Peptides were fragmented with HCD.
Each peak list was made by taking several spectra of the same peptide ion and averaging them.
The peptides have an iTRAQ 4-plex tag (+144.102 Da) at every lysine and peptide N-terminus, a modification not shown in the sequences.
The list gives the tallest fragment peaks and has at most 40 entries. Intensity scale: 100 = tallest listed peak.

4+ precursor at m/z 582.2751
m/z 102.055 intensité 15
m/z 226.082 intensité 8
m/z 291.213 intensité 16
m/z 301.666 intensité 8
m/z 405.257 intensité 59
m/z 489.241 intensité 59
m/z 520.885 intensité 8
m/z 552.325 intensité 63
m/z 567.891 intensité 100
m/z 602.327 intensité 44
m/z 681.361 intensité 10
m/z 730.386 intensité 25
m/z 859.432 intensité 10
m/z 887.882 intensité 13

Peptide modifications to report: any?
Negative.

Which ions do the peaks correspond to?
y1 +K 291.213 | y2 +N 405.257 | y3 +F 552.325 | y4 +E 681.361 | b3 +TEN 489.241 | b4 +I 602.327 | b5 +Q 730.386 | b6 +E 859.432 | E immonium 102.055

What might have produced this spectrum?
1) TENIQENNNDTNNEFNK, high

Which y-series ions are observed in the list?
y1, y2, y3 and y4.

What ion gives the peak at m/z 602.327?
At m/z 602.327: b4, corresponding to the first 4 residues (TENI), charge 1+.

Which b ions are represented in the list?
b3, b4, b5 and b6.